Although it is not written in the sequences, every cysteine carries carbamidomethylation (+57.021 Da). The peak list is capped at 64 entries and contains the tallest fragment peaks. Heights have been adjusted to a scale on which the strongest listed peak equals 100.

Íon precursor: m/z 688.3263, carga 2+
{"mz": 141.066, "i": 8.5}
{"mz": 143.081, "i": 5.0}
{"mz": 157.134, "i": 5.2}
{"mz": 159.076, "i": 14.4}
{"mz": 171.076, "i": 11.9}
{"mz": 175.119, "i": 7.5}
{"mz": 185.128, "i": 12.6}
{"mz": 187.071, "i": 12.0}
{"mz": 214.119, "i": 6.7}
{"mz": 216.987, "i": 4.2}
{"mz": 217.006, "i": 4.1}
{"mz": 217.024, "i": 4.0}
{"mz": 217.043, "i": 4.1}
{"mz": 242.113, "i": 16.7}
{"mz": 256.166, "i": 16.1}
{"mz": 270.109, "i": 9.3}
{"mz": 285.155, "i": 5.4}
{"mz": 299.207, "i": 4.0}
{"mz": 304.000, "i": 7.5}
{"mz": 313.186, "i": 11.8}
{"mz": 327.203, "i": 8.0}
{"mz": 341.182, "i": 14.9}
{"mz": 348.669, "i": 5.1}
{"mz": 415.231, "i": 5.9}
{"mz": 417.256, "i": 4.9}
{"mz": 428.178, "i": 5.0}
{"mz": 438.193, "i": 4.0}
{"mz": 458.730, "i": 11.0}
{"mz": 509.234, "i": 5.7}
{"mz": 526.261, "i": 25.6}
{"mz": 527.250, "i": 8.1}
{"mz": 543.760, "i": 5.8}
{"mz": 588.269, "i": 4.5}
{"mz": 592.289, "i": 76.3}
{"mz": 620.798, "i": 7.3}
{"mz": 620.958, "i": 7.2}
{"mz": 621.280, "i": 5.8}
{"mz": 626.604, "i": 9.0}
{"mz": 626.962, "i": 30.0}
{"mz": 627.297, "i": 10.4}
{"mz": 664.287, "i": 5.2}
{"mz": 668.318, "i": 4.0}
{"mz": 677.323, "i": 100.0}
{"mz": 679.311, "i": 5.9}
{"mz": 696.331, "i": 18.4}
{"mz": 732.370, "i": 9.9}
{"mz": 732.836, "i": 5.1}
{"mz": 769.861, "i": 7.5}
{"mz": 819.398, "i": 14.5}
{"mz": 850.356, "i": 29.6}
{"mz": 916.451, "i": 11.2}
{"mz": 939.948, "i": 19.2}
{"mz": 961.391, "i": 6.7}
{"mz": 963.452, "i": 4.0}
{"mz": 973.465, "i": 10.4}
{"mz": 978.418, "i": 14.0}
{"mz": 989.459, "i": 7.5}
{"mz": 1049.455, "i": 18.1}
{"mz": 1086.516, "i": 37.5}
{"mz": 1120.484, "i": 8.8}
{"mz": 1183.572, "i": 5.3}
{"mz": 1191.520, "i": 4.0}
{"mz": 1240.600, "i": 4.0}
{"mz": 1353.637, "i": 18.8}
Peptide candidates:
1) LAAAAQGEEESGSR (99%)
Modified residues: none
Elemental formula: C54H90N18O24
Calculated monoisotopic mass: 1374.6375 Da
Precursor error: +0.4 ppm
Share of listed intensity explained: 18%
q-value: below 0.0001
From protein: GRIP and coiled-coil domain containing 2 (GCC2, E1BB16)
Measured neutral mass: 1374.638 Da
Residues the ladder does not order: L1-A2, G7-E8, E9-S13
Peak labels: 850.36 [y8]; 1049.46 [y10]; 256.17 [b3]; 978.42 [y9]; 185.13 [b2]; 1120.48 [y11]; 327.20 [b4]; 175.12 [y1]; 961.39 [y9-NH3]; 679.31 [precursor-H2O(2+)]; 157.13 [a2]; 664.29 [y6]; 1191.52 [y12]; 299.21 [a4]

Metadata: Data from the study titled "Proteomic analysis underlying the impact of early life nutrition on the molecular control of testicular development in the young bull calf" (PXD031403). The sample was taken from Bos taurus. Recorded for this sample: material: testes parenchyma. The peptides result from digestion with trypsin. MS2 spectra: HCD, acquired on Q Exactive.